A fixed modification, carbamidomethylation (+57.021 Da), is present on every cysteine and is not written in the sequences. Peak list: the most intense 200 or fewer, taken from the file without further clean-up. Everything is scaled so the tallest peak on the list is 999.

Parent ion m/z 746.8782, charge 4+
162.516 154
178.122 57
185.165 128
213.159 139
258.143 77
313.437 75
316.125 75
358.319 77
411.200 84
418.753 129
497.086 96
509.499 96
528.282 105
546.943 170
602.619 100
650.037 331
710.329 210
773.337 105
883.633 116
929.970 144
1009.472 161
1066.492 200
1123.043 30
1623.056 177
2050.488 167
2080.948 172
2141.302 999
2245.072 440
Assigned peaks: 1009.47 (y_17++), 2245.07 (y_19 +VQ), 1123.04 (y_19++), 213.16 (b_2 +LV), 528.28 (b_4 +EW), 258.14 (y_2-NH3), 185.17 (a_2)
Interpretation: LVEWIVVQCGDDLERPEPGKQNFQK
Estimated probability: 0.60
Runners-up: none of these (confidence 0.40)
Precursor neutral mass: 2983.484 Da

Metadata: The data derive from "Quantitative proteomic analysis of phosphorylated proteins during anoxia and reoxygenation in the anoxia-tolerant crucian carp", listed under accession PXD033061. Sample species: Carassius carassius. Sample conditions: material: brain; extract: phosphopeptides (TiO2 enrichment). Digest: trypsin. Instrument | Q Exactive.